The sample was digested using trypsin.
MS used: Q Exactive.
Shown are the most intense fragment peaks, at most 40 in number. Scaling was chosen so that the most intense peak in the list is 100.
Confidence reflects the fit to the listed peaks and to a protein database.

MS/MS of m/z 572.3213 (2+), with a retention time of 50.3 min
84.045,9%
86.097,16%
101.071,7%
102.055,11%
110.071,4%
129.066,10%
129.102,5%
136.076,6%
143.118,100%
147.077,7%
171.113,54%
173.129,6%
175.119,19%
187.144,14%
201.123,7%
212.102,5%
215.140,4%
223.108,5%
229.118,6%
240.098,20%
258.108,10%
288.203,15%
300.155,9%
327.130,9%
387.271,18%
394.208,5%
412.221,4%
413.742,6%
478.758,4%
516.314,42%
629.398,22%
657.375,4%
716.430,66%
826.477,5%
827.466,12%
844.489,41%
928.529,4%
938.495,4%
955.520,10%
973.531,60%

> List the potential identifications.
1. AVEQSIEVIR	very high

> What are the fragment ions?
immonium E-H2O 84.05; immonium L/I 86.10; immonium Q 101.07; immonium E 102.06; a2 143.12; b2 171.11; int(SI-CO) 173.13; y1 175.12; int(SI) 201.12; int(VE) 229.12; int(EQ-H2O) 240.10; int(EQ) 258.11; y2 288.20; b3 300.16; y3 387.27; y7-H2O 2+ 413.74; y8-NH3 2+ 478.76; y4 516.31; y5 629.40; y6 716.43; y7-H2O 826.48; y7-NH3 827.47; y7 844.49; y8-H2O 955.52; y8 973.53

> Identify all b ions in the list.
b2 and b3.

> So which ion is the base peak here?
m/z 143.118 is a2: the first 2 residues (AV), charge 1+, minus CO.